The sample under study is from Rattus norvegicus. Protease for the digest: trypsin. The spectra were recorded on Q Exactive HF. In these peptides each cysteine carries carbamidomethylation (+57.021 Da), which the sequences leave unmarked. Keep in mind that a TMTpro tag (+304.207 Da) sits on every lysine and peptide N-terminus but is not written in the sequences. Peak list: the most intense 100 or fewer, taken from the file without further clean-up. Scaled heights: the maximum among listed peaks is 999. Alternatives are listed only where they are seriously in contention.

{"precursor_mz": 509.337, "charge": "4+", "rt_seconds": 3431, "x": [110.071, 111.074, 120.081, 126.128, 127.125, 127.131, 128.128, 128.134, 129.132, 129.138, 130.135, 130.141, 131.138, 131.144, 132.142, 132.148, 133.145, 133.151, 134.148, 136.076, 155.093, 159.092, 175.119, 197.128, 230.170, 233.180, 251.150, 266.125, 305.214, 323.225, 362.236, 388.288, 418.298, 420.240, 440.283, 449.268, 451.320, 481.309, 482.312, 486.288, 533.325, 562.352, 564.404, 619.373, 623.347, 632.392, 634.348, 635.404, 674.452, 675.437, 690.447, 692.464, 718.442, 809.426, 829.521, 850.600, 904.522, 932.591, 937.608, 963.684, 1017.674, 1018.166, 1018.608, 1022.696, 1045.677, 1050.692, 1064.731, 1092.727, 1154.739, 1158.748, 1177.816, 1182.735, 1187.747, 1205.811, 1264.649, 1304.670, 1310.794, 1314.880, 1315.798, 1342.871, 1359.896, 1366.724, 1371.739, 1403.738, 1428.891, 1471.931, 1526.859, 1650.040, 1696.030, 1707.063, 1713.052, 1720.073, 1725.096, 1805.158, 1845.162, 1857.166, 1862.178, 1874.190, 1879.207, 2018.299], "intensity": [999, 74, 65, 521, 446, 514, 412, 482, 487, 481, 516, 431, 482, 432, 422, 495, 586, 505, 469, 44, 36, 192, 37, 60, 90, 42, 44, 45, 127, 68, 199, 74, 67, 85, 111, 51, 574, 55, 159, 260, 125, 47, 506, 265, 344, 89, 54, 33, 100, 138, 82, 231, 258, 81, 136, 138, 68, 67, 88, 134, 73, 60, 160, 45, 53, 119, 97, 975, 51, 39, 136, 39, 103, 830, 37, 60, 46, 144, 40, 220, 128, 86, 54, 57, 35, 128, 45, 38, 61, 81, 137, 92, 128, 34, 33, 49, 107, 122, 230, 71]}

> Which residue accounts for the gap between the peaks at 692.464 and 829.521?
Difference 137.057, in line with histidine (H) (residue mass 137.059).

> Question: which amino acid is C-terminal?
That is lysine (K).

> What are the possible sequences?
1) IKLELHQLK (99%)

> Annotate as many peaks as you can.
Imm-H (110.07); Imm-H iso1 (111.07); reporter (126.13); reporter (127.13); reporter (127.13); reporter (128.13); reporter (128.13); reporter (129.13); reporter (129.14); reporter (130.14); reporter (130.14); reporter (131.14); reporter (131.14); reporter (132.14); reporter (132.15); reporter (133.15); reporter (133.15); reporter (134.15); internal-LH (251.15); internal-HQ (266.13); whole tag (305.21); b1+ (418.30); y1+ (451.32); y2+ (564.40); y3-H2O+ (674.45); y3-NH3+ (675.44); y3+ (692.46); y4+ (829.52); b2+ (850.60); b3+ (963.68); a4+ (1064.73); b4+ (1092.73); a5+ (1177.82); b5+ (1205.81); a6+ (1314.88); b6+ (1342.87)

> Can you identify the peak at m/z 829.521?
The peak at m/z 829.521 is assigned to y4+, which represents the last 4 residues (HQLK), charge 1+.